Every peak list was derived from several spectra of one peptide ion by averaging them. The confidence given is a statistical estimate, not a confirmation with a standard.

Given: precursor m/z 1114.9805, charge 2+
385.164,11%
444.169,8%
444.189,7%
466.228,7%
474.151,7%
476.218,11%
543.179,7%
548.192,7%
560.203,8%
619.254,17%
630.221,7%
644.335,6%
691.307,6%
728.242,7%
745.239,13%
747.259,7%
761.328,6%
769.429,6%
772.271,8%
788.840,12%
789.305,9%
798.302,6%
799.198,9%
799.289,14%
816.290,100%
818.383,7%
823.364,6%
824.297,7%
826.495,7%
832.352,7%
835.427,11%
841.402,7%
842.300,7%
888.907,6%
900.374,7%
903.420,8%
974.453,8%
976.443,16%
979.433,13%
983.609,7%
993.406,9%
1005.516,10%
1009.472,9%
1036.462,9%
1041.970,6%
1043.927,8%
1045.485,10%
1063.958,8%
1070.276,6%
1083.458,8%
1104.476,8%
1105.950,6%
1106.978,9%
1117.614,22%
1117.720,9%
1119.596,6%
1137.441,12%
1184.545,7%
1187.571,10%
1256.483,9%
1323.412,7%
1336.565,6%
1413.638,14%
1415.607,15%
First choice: AAADDDDAAPEAAAAAAAAAGDGGDK (confidence 90%)
Mods: none | Chemical formula: C88H137N27O41 | Calculated mass: 2227.9465 Da | Intensity explained: 34% | Backbone bonds with an ion: 11 of 25
Ions assigned: 444.169 b5, 619.254 y7, 745.239 b8, 761.328 y9, 798.302 b9-H2O, 816.290 b9, 832.352 y10, 903.420 y11, 974.453 y12, 1043.927 y24^2, 1045.485 y13, 1105.950 precursor-H2O^2, 1187.571 y15, 1413.638 y17

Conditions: The sample material stems from Zea mays. The fragmentation method was CID.